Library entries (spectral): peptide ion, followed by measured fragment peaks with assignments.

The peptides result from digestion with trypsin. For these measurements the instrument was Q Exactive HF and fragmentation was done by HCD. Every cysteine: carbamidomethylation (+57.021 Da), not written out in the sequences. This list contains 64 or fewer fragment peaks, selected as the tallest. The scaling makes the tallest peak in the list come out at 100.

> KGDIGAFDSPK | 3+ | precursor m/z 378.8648
104.053 50
110.072 38
112.076 10
112.087 5
120.081 86 immonium F
129.102 89 y1-H2O
130.087 24 y1-NH3
136.076 22
141.103 5
143.118 78
147.044 7
147.113 31 y1
169.134 9
171.113 19
175.119 22
199.180 5
204.134 5
212.103 13
221.103 9
225.097 6
226.119 6
226.155 13 y2-H2O
227.076 5
229.098 7
233.165 10
235.120 5
244.166 72 y2
248.653 23
249.098 45
250.080 8
258.590 6
259.590 7
265.961 6
266.959 16
267.109 100
272.171 6
315.140 6
315.177 6
328.151 6
331.198 15 y3
333.188 6
334.187 8
336.470 8
341.183 6
343.142 9
352.477 6
358.211 8
359.243 10
360.229 8
362.184 17
367.498 6
414.237 5 b4
420.185 6
446.227 12 y4
455.261 48
471.257 7 b5
483.209 8
496.300 17
524.334 6
529.312 6
542.295 6 b6
573.324 18
586.302 34
593.293 10 y5
Assignment confidence: 0.99

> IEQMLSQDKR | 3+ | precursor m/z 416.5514
101.071 23 immonium Q
102.055 17 immonium E
104.053 35 immonium M
110.071 14
112.087 5 immonium R-NH3
115.050 7
129.066 28
129.102 13
131.082 24
136.076 12
143.118 6
147.076 9
147.113 5
158.093 7 y1-NH3
159.076 35
167.081 20
175.119 51 y1
184.108 12
186.088 12
198.087 11
212.102 5
214.101 9
215.138 47 a2
216.098 11
217.136 16
232.112 10
232.140 34
233.124 9
240.098 34
242.097 11
243.107 5
243.134 15 b2
258.108 22
260.106 6
295.140 6
301.147 10
303.213 100 y2
317.169 17 y5(2+)
330.150 5
363.180 37
371.137 15 int. EQM-H2O
371.191 6 b3
373.712 8 y6(2+)
389.149 5 int. EQM
408.692 5
418.240 14 y3
439.230 5 y7(2+)
473.228 7
474.214 13
491.239 60
494.255 14 y8-H2O(2+)
494.750 18 y8-NH3(2+)
546.300 13 y4
602.271 14
616.308 9 y5-NH3
619.297 21
633.331 74 y5
659.289 9
676.319 57
685.296 8
716.313 9
733.341 56
746.416 48 y6
877.454 26 y7
Assignment confidence: 0.99

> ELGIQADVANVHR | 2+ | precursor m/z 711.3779
101.071 21 immonium Q
110.071 100 immonium H
120.081 29
129.102 13
136.075 18
143.117 41
171.076 12
171.112 14
175.118 55 y1
188.103 13
197.104 13
197.127 16
200.138 14
209.139 18
215.138 43 a2
216.097 38
225.097 32
225.123 36 b2-H2O
237.134 15
244.164 26
254.149 15
300.154 38 b3
311.170 12
312.177 19 y2
324.166 12
356.192 18
367.233 34
373.217 18
385.246 12
412.192 15
422.177 18
423.164 14
430.240 20
440.187 35
474.265 100
496.254 16 y9-H2O(2+)
525.287 14 y4
532.259 31
539.258 16
556.286 14
559.267 12
559.767 35
589.294 14
596.325 35 y5
603.282 18
661.829 15
667.318 13
668.306 12
695.393 43 y6
702.306 18
714.372 12
752.355 28
810.419 52 y7
881.437 92
882.405 84
980.465 46
981.469 71
991.494 12
992.493 22 y9-NH3
1009.515 72 y9
1063.508 29
1118.526 24
1179.620 16 y11
1205.561 18
Assignment confidence: 0.99

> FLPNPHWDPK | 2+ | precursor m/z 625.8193
101.071 2
101.108 3 immonium K
110.072 8 immonium H
120.081 53 immonium F
129.103 20 y1-H2O
130.087 5 y1-NH3
147.113 18 y1
159.092 3 immonium W
166.062 2
167.082 8
175.119 2
184.109 7 int. PN-CO
201.124 2
207.124 5 int. PH-CO
209.127 2
212.103 27 int. PN
226.155 18 y2-H2O
227.138 2 y2-NH3
229.132 2
233.165 37 a2
235.119 23 int. PH
244.166 100 y2
261.160 6 b2
324.146 2 int. HW
331.154 1
338.185 2
345.215 2
349.116 2
350.100 3
418.222 3
421.160 2
421.204 2
422.195 2
429.190 2
439.108 2
439.172 12 int. HWD
446.214 9 int. PNPH
448.184 2
449.165 6
450.162 2
467.170 3
495.743 3 y8(2+)
518.216 4
536.226 52 int. PHWD
545.271 6 y4
548.243 2
604.300 3
632.293 6 int. PNPHW
633.266 2
650.279 2
661.234 4
682.331 4 y5
703.375 3
730.297 4
747.321 37 int. PNPHWD
761.380 2 y6-H2O
779.384 25 y6
802.448 2
860.405 2
893.429 3 y7
904.395 2
990.483 14 y8
1007.475 2 b8
1012.600 2
Assignment confidence: 0.99

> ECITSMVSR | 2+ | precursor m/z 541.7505
102.055 3 a1
110.071 9
116.070 2
127.087 57
129.066 17
147.076 7
155.081 100
158.092 2 y1-NH3
159.091 4
169.133 14
175.119 20 y1
181.060 3
185.164 2
197.128 7
215.138 3
226.154 22
236.139 5
244.075 7
245.125 3 y2-NH3
246.126 5
254.149 31
262.085 2 a2
262.151 6 y2
266.123 3
272.069 17 b2-H2O
286.150 3
290.079 11 b2
303.176 12
313.186 2
322.213 3
324.144 3
339.236 4
357.160 2
357.678 3
361.217 5 y3
385.153 2 b3-H2O
411.179 4
414.218 3
423.207 6
440.234 13
486.201 3 b4-H2O
492.258 7 y4
512.283 2
525.260 2
537.211 2
579.289 18 y5
610.291 2
626.314 11
627.316 17
636.308 2
653.316 2
662.329 2 y6-H2O
680.338 36 y6
696.326 5
697.322 5
713.346 29
714.348 61
793.420 17 y7
809.411 5
810.409 7
826.429 18
827.432 58
925.486 4
926.500 23
Assignment confidence: 0.99